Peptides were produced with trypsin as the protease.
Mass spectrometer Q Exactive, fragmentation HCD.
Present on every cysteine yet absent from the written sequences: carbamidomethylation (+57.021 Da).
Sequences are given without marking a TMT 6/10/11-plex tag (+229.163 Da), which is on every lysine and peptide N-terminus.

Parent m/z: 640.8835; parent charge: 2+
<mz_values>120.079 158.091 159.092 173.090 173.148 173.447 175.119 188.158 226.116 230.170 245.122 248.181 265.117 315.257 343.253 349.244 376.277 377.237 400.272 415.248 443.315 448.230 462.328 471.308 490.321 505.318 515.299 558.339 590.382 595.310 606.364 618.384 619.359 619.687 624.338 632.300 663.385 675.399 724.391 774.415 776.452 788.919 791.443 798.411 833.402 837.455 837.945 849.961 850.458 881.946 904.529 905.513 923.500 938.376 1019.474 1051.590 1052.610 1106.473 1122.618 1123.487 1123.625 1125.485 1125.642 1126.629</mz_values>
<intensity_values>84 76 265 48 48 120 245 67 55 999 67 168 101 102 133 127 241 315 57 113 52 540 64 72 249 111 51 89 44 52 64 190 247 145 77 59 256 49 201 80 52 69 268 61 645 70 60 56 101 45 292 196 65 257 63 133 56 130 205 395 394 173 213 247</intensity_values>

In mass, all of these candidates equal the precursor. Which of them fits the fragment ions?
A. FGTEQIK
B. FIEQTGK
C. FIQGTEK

The answer is FIQGTEK, option C.

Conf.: near certain, 99%
Annotation:
- imm. F, 120.079
- tag ion, 230.170
- a(1), 349.244
- y(1), 376.277
- b(1), 377.237
- a(2), 462.328
- b(2), 490.321
- y(2), 505.318
- a(3), 590.382
- y(3), 606.364
- b(3), 618.384
- y(4), 663.385
- b(4), 675.399
- y(5)-17, 774.415
- b(5), 776.452
- y(5), 791.443
- y(6), 904.529
Probably mixed in: LGASCDWSR (2+), giving y(1) 175.119, b(2) 400.272, y(3) 448.230, b(3) 471.308, b(4) 558.339, b(6) 833.402, y(8) 938.376, b(7) 1019.474